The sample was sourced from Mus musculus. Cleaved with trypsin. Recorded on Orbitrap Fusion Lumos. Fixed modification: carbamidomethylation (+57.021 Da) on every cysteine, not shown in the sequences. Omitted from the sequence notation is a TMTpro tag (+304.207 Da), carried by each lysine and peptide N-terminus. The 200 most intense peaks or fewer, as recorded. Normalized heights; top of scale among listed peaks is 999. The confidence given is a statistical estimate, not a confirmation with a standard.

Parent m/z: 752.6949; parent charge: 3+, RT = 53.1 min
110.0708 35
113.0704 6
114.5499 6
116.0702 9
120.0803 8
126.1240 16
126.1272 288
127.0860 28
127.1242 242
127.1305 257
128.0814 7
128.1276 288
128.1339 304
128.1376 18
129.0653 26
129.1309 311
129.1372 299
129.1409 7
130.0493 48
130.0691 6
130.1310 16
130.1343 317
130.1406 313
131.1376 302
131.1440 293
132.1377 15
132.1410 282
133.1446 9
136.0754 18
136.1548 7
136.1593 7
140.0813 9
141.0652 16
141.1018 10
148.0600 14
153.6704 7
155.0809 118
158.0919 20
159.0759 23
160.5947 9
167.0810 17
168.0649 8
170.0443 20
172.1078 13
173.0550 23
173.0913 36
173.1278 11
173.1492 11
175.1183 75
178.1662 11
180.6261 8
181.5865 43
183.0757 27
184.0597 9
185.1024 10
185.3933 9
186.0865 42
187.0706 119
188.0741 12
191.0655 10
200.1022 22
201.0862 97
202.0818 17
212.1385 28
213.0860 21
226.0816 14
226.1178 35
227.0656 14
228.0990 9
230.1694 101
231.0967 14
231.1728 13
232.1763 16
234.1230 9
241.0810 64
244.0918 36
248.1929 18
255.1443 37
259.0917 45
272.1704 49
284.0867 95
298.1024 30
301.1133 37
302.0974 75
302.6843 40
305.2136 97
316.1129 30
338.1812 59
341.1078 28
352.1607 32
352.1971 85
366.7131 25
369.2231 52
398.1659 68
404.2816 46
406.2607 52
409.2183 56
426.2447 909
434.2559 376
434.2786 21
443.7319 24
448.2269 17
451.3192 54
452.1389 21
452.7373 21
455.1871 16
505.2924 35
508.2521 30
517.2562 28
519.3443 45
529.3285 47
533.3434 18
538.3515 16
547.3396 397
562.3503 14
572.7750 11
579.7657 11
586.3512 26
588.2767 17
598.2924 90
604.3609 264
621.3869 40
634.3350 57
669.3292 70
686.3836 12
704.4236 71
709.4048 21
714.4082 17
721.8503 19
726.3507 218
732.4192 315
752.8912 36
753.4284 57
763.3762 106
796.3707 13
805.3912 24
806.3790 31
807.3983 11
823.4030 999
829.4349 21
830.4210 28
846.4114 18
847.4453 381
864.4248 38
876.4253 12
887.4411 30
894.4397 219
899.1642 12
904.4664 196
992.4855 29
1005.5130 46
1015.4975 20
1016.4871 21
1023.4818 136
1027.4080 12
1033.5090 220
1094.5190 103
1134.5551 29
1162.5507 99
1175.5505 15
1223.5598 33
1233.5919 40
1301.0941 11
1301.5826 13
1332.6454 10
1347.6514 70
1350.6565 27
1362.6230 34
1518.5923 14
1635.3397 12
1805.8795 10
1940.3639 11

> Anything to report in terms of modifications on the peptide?
None.

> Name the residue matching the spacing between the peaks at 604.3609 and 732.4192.
The difference is 128.0583, which corresponds to glutamine (Q), residue mass 128.0586.

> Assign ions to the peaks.
175.1183 [y1] | 272.1704 [y2] | 369.2231 [y3] | 426.2447 [y4] | 598.2924 [y6] | 669.3292 [y7] | 726.3507 [y8] | 823.4030 [y9] | 894.4397 [y10] | 1023.4818 [y11] | 1094.5190 [y12] | 1223.5598 [y13] | 434.2559 [b1] | 547.3396 [b2] | 604.3609 [b3] | 732.4192 [b4] | 847.4453 [b5] | 904.4664 [b6] | 1033.5090 [b7] | 1162.5507 [b8] | 1233.5919 [b9] | 1362.6230 [b10] | 158.0919 [y1-17] | 255.1443 [y2-17] | 352.1971 [y3-17] | 409.2183 [y4-17] | 805.3912 [y9-18] | 806.3790 [y9-17] | 876.4253 [y10-18] | 529.3285 [b2-18] | 586.3512 [b3-18] | 714.4082 [b4-18] | 829.4349 [b5-18] | 830.4210 [b5-17] | 887.4411 [b6-17] | 1015.4975 [b7-18] | 1016.4871 [b7-17] | 406.2607 [a1] | 519.3443 [a2] | 704.4236 [a4] | 1005.5130 [a7] | 1134.5551 [a8] | 127.0860 [PG-28 internal] | 129.0653 [GA internal] | 155.0809 [PG internal] | 159.0759 [GE-28 internal] | 173.0550 [DG internal] | 173.0913 [EA-28 internal] | 183.0757 [EA-18 internal] | 186.0865 [GQ internal] | 187.0706 [GE internal] | 201.0862 [EA internal] | 226.1178 [APG internal] | 231.0967 [EE-28 internal] | 241.0810 [EE-18 internal] | 244.0918 [QD internal] | 259.0917 [EE internal] | 284.0867 [DGE-18 internal] | 298.1024 [GEE-18 internal] | 301.1133 [GQD internal] | 302.0974 [DGE internal] | 316.1129 [GEE internal] | 398.1659 [PGAGD internal] | 455.1871 [PGAGDG internal] | 305.2136 [whole tag] | 126.1240 [reporter ion] | 126.1272 [reporter ion] | 127.1242 [reporter ion] | 127.1305 [reporter ion] | 128.1276 [reporter ion] | 128.1339 [reporter ion] | 128.1376 [reporter ion] | 129.1309 [reporter ion] | 129.1372 [reporter ion] | 129.1409 [reporter ion] | 130.1310 [reporter ion] | 130.1343 [reporter ion] | 130.1406 [reporter ion] | 131.1376 [reporter ion] | 131.1440 [reporter ion] | 132.1377 [reporter ion] | 132.1410 [reporter ion] | 133.1446 [reporter ion] | 188.0741 [GE internal M+1]

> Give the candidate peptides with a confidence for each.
{"ELGQDGEEAEAPGAGDGPPR": 0.99}